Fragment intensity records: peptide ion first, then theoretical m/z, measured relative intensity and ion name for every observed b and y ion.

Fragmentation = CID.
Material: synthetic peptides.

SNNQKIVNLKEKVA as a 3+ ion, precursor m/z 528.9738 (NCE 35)
189.123 7 y2
202.082 15 b2
286.643 3 b5^2
287.682 9 y5^2
316.125 8 b3
317.218 7 y3
343.185 7 b6^2
344.224 14 y6^2
392.719 15 b7^2
401.245 29 y7^2
444.184 12 b4
446.261 29 y4
449.741 12 b8^2
450.779 52 y8^2
506.283 18 b9^2
507.321 84 y9^2
570.330 7 b10^2
571.369 46 y10^2
572.279 20 b5
574.356 37 y5
634.852 35 b11^2
685.363 40 b6
687.440 29 y6
692.420 100 y12^2
698.899 91 b12^2
748.433 35 b13^2
749.441 13 y13^2
784.431 22 b7
801.483 34 y7
898.474 11 b8
900.551 12 y8
1011.558 7 b9
1013.635 5 y9
1141.730 1 y10

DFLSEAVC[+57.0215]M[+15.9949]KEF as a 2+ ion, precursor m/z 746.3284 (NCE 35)
263.103 3 b2
376.187 4 b3
423.224 3 y3
463.219 3 b4
570.259 3 y4
592.261 3 b5
599.268 12 b10^2
615.281 2 y10^2
663.789 100 b11^2
688.815 3 y11^2
730.290 15 y5
762.367 13 b7
829.358 6 y6
900.395 5 y7
922.398 3 b8
1029.438 2 y8
1069.433 5 b9
1116.470 6 y9
1197.528 6 b10
1326.570 4 b11

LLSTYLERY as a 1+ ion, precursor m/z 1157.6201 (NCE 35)
338.182 11 y2
578.318 8 b5
580.309 5 y4
743.372 8 y5
820.445 3 b7
844.420 11 y6
931.452 14 y7
976.546 100 b8
1044.536 3 y8

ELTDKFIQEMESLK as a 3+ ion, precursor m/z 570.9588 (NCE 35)
243.134 5 b2
260.197 3 y2
294.155 4 b5^2
304.160 4 y5^2
347.229 10 y3
368.681 8 y6^2
424.232 32 b7^2
432.710 71 y7^2
459.209 2 b4
476.271 24 y4
488.261 20 b8^2
489.252 16 y8^2
552.782 10 b9^2
562.786 15 y9^2
587.304 2 b5
607.312 36 y5
618.302 4 b10^2
626.834 14 y10^2
684.347 26 y11^2
726.340 4 b12^2
734.871 66 y12^2
736.355 100 y6
782.882 2 b13^2
791.413 1 y13^2
847.456 17 b7
864.413 55 y7
975.515 6 b8
977.497 2 y8

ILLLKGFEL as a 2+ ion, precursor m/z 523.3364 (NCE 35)
227.175 31 b2
261.145 2 y2
340.259 11 b3
410.252 4 y7^2
453.344 7 b4
457.789 14 b8^2
465.234 5 y4
466.794 3 y8^2
581.438 5 b5
593.329 12 y5
706.413 27 y6
785.528 6 b7
819.497 100 y7
914.571 21 b8
932.582 5 y8

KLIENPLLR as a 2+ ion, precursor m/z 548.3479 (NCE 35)
175.119 4 y1
242.186 7 b2
242.660 2 b4^2
288.203 5 y2
355.270 9 b3
401.287 2 y3
484.313 12 b4
498.340 30 y4
598.356 3 b5
612.383 42 y5
741.425 37 y6
808.493 4 b7
854.509 100 y7
921.577 6 b8
967.594 69 y8

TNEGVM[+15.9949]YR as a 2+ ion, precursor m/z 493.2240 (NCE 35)
175.119 6 y1
216.098 46 b2
321.157 2 y5^2
338.182 24 y2
345.140 32 b3
385.679 22 y6^2
402.162 6 b4
442.700 10 y7^2
485.218 100 y3
501.230 5 b5
584.286 21 y4
641.308 95 y5
648.266 2 b6
770.350 88 y6
811.329 2 b7

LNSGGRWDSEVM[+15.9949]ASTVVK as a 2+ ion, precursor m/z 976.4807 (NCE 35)
533.329 25 y5
585.310 12 b6
604.366 25 y6
674.801 12 b12^2
710.320 25 b13^2
753.836 12 b14^2
771.390 12 b7
804.360 12 b15^2
819.401 25 y15^2
850.470 25 y8
886.417 100 b8
919.939 12 y17^2
1066.545 62 y10
1102.491 25 b10
1201.560 38 b11
1348.595 12 b12
1419.632 12 b13
1706.780 12 b16

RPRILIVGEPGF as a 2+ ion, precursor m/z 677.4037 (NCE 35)
223.108 1 y2
254.161 12 b2
320.160 24 y3
375.261 3 b6^2
410.262 1 b3
424.795 11 b7^2
449.203 3 y4
453.306 10 b8^2
506.225 1 y5
517.827 100 b9^2
523.346 1 b4
566.353 6 b10^2
594.864 28 b11^2
599.353 1 y11^2
605.293 3 y6
636.430 3 b5
749.514 4 b6
831.461 5 y8
848.583 3 b7
905.604 6 b8
944.545 1 y9
1034.647 8 b9
1100.646 15 y10
1197.699 4 y11

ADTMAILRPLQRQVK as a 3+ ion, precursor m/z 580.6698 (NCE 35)
187.071 3 b2
288.119 12 b3
374.240 2 y3
386.245 2 y6^2
419.159 3 b4
434.772 3 y7^2
436.737 2 b8^2
485.263 10 b9^2
490.197 11 b5
512.822 78 y8^2
530.341 4 y4
569.364 81 y9^2
603.281 5 b6
605.834 4 b11^2
625.906 57 y10^2
658.399 5 y5
661.425 100 y11^2
683.885 6 b12^2
716.365 6 b7
726.945 86 y12^2
747.914 9 b13^2
771.484 5 y6
777.469 82 y13^2
797.448 27 b14^2
834.983 22 y14^2
868.536 12 y7
872.466 2 b8

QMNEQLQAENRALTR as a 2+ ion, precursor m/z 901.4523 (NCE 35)
276.167 8 y2
374.149 8 b3
389.251 8 y3
460.288 28 y4
503.192 4 b4
586.331 8 y10^2
616.389 12 y5
631.250 8 b5
650.360 100 y11^2
671.812 12 b11^2
707.331 12 b12^2
714.881 28 y12^2
730.432 84 y6
744.334 16 b6
763.873 24 b13^2
771.903 16 y13^2
814.396 16 b14^2
837.423 56 y14^2
859.474 8 y7
872.393 16 b7
930.512 12 y8
943.430 4 b8
1058.570 8 y9
1072.473 12 b9
1171.654 12 y10
1299.713 4 y11
1342.617 8 b11
1413.654 8 b12
1526.738 12 b13
1627.786 24 b14

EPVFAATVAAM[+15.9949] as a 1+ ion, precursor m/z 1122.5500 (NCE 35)
508.244 3 y5
579.281 3 y6
615.314 8 b6
650.318 4 y7
716.361 10 b7
797.386 100 y8
815.430 40 b8
886.467 30 b9
957.504 35 b10